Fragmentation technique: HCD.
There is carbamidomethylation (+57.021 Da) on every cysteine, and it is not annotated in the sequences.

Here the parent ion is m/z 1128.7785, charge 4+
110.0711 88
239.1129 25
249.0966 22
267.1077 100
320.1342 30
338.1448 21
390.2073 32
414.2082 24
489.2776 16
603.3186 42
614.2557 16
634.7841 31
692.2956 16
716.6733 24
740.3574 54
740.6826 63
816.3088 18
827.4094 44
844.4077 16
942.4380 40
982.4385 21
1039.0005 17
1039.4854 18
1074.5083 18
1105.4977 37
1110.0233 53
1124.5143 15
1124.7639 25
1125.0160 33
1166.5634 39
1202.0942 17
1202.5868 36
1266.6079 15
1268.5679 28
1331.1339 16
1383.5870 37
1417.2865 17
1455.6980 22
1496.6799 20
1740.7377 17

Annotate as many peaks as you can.
390.2073  y3 +NTR
489.2776  y4 +V
603.3186  y5 +N
827.4094  y7 +SH
414.2082  y7²⁺
942.4380  y8 +D
1105.4977  y9 +Y
1268.5679  y10 +Y
634.7841  y10²⁺
1383.5870  y11 +D
692.2956  y11²⁺
1496.6799  y12 +L
267.1077  b2 +HE
338.1448  b3 +A
614.2557  b5 +FE
816.3088  b7 +SD
982.4385  b17²⁺
1039.0005  b18²⁺ +I
1074.5083  b19²⁺ +A
716.6733  b19³⁺
1110.0233  b20²⁺ +A
740.3574  b20³⁺
1166.5634  b21²⁺ +I
1202.0942  b22²⁺ +A
844.4077  b23³⁺ +Q
1266.6079  y22-NH3²⁺
249.0966  b2-H2O
320.1342  b3-H2O
239.1129  a2
1124.5143  precursor-NH3⁴⁺
110.0711  immonium H
1124.7639  precursor-NH3⁴⁺ iso1
1125.0160  precursor-NH3⁴⁺ iso2
1202.5868  b22²⁺ iso1

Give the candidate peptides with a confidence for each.
HEAFESDLAAHQDRVEQIAAIAQELNELDYYDSHNVNTR
Confidence in the match: firm, 99%

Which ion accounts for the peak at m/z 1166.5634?
Identity of m/z 1166.5634: b21²⁺ - the first 21 residues (HEAFESDLAAHQDRVEQIAAI), charge 2+.